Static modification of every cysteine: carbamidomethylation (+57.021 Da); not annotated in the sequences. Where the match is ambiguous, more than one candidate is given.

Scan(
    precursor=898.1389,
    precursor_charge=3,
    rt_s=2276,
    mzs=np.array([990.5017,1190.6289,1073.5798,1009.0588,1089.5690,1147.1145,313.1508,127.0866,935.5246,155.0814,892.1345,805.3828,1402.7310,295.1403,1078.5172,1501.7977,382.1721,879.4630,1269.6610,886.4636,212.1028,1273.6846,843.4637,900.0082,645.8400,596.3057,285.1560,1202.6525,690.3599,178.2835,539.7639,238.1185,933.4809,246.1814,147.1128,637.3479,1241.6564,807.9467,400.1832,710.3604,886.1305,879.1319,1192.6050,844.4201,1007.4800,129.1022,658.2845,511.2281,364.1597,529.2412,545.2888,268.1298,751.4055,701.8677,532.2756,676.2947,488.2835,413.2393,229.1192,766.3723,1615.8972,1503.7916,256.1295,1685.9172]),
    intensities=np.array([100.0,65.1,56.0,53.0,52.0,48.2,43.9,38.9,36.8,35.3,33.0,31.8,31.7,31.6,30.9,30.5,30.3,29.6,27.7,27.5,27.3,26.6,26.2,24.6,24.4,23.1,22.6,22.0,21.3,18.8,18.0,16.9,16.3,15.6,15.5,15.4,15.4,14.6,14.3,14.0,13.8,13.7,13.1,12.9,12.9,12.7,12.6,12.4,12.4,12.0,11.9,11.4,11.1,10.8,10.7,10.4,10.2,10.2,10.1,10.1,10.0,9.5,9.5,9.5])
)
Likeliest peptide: GPGTSFEFALAIVEALVGKDMANQVK, 99%
Molecular formula: C121H194N30O37S
Intensity explained: 83%
Cleavages seen: 23 of 25
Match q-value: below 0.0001
Species: Mus musculus
Observed mass: 2691.395 Da
Residues whose order the peaks leave open: M21-A22, N23-Q24
Identified fragments: 147.1128: y1, 246.1814: y2, 488.2835: y4, 690.3599: y6, 805.3828: y7, 933.4809: y8, 990.5017: y9, 1089.5690: y10, 545.2888: y10^2+, 1202.6525: y11, 1273.6846: y12, 637.3479: y12^2+, 1402.7310: y13, 701.8677: y13^2+, 1501.7977: y14, 751.4055: y14^2+, 807.9467: y15^2+, 1685.9172: y16, 843.4637: y16^2+, 900.0082: y17^2+, 935.5246: y18^2+, 1009.0588: y19^2+, 1073.5798: y20^2+, 1147.1145: y21^2+, 1190.6289: y22^2+, 1269.6610: y24^2+, 879.1319: y25^3+, 155.0814: b2, 212.1028: b3, 313.1508: b4, 400.1832: b5, 676.2947: b7, 1007.4800: b10, 1078.5172: b11, 129.1022: y1-H2O, 295.1403: b4-H2O, 382.1721: b5-H2O, 529.2412: b6-H2O, 658.2845: b7-H2O, 127.0866: a2, 285.1560: a4, 892.1345: precursor-H2O^3+, 229.1192: int(VE), 238.1185: int(PGT-H2O), 256.1295: int(PGT), 413.2393: int(AIVE), 879.4630: y25^3+ isotope

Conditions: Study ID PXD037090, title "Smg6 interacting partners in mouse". Sample source (organism): Mus musculus. Conditions of this sample: material: chromatoid body from testis; genotype: control (Smg6 floxed, Ngn3-Cre negative); extract: DDX4 immunoprecipitation (chromatoid body isolation). Digestion: trypsin. The fragmentation method was HCD, and the measurements were made on LTQ Orbitrap Elite.